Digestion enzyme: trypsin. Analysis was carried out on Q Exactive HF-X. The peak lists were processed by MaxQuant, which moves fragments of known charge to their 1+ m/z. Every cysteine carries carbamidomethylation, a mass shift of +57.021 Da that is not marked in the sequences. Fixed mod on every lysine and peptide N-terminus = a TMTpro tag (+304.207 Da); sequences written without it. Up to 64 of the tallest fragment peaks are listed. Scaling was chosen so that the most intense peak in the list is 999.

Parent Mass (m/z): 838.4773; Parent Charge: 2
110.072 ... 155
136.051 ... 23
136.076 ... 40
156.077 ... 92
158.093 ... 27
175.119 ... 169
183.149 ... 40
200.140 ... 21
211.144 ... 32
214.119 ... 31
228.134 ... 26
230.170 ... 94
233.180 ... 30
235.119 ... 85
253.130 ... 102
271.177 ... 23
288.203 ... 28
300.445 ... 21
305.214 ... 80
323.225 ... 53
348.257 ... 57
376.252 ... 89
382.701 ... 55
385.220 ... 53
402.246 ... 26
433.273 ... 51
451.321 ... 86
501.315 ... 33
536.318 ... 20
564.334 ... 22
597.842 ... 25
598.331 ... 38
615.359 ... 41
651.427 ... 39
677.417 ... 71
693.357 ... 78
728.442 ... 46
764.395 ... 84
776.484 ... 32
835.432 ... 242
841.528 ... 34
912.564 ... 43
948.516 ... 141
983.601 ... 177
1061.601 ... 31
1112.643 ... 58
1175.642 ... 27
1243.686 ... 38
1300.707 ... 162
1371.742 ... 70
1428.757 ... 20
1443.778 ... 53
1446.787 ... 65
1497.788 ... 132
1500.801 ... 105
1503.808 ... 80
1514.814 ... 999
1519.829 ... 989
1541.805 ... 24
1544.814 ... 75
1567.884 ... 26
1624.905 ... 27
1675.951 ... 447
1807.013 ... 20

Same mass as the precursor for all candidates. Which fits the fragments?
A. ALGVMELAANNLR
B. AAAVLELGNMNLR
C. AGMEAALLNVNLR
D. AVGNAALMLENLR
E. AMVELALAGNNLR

C, i.e. AGMEAALLNVNLR. b and y ions matched to peaks: 5 for A, 5 for B, 20 for C, 5 for D and 5 for E.

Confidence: 99%
What each peak is:
158.093  y1-NH3
175.119  y1
271.177  y2-NH3
288.203  y2
305.214  tag ion
348.257  a1
376.252  b1
385.220  y3-NH3
402.246  y3
433.273  b2
501.315  y4
536.318  a3
598.331  y5-NH3
615.359  y5
693.357  b4
728.442  y6
764.395  b5
835.432  b6
841.528  y7
912.564  y8
948.516  b7
983.601  y9
1061.601  b8
1112.643  y10
1175.642  b9
1243.686  y11
1300.707  y12
1675.951  precursor